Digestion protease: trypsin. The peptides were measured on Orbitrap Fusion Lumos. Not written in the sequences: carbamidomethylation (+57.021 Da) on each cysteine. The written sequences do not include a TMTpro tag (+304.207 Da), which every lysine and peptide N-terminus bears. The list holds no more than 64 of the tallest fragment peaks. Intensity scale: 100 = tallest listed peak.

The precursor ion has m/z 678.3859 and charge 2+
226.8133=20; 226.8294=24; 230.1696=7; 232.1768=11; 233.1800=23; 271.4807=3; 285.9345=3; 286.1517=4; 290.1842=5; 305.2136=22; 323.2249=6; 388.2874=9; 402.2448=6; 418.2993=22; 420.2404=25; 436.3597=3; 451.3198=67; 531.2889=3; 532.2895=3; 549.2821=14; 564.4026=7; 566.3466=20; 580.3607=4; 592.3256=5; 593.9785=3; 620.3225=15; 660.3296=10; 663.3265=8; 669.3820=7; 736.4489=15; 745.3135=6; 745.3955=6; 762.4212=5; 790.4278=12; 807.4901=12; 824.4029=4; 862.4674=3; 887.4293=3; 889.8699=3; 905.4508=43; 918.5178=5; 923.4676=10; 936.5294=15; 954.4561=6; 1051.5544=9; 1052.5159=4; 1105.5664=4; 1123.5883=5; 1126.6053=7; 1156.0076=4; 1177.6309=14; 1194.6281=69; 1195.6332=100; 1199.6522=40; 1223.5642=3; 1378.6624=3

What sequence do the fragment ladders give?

The precursor's neutral mass is 1354.757 Da, given m/z 678.3859 and charge 2+.

y ions, from the C-terminus, starting at water plus a proton (19.018):
y1 451.3198: +432.3020 = K(+304.21)
y2 566.3466: +115.0268 = D
y4 736.4489: +170.1023 = possibly A + V, or G + L/I
y5 807.4901: +71.0412 = A
y6 936.5294: +129.0393 = perhaps E
MH+ - last y ion: 419.24 = D with the terminal +304.21

b series, N-terminal residue first, counted from a proton (1.007):
b1 420.2404: +419.2331 = D with the terminal +304.21
b2 549.2821: +129.0417 = perhaps E
b3 620.3225: +71.0404 = A
b5 790.4278: +170.1053 = possibly A + V, or G + L/I
b6 905.4508: +115.0230 = D
Last b -> MH+ - H2O (whole peptide): 432.30 = K(+304.21)

These steps get as far as D{129.0417}A{170.1053}DK, leaving the gaps open.

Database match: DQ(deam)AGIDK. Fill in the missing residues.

129.0417: Q(deam), 129.043 by calculation
170.1053: GI, 170.106 by calculation
The whole peptide comes to 1354.759 Da, against 1354.757 measured.

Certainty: 0.98
Marked peaks: 305.2136 is tag ion, 420.2404 is b1, 451.3198 is y1, 549.2821 is b2, 566.3466 is y2, 592.3256 is a3, 620.3225 is b3, 669.3820 is precursor-H2O²⁺, 736.4489 is y4, 790.4278 is b5, 807.4901 is y5, 905.4508 is b6, 918.5178 is y6-H2O, 936.5294 is y6